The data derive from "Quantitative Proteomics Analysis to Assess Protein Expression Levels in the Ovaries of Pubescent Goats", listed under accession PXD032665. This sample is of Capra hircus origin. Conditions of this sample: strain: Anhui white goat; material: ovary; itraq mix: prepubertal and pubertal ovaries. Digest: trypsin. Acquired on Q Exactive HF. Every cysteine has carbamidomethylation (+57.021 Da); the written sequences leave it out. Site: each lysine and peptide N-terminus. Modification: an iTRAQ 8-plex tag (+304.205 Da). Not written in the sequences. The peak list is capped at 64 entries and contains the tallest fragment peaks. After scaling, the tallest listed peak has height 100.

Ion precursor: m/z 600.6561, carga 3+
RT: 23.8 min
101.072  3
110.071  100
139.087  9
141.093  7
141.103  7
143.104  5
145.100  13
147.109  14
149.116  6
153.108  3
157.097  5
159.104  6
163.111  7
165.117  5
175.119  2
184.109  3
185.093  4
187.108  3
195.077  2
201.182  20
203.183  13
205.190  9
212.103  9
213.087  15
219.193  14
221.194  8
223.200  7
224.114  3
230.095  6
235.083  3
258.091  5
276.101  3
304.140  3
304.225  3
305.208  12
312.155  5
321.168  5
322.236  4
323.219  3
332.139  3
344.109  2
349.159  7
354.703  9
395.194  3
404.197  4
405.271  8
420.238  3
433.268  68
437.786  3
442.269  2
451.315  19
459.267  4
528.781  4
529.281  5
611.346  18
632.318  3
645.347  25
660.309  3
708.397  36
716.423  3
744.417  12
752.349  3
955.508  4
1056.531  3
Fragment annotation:
imm(Q): 101.072
imm(H): 110.071
internal PD-CO: 185.093
internal PN: 212.103
internal PD: 213.087
internal PC-CO: 230.095
internal PC: 258.091
tag ion: 305.208
internal PDV: 312.155
internal PNH: 349.159
y3 2+: 354.703
a1: 405.271
b1: 433.268
y1: 451.315
y6 2+: 528.781
y6 2+ 13C: 529.281
y2: 611.346
b3: 645.347
internal PDVPNH: 660.309
y3: 708.397
a4: 716.423
b4: 744.417
b6: 955.508
Matches:
#1 QPDVPNHPCK, 99%
Modifications: only the fixed ones
Theoretical neutral mass: 1798.9610 Da
Error: -8.0 ppm
Cleavages seen: 7 of 9
Measured neutral mass: 1798.946 Da
Stretches of unproven order: P2-D3, P5-N6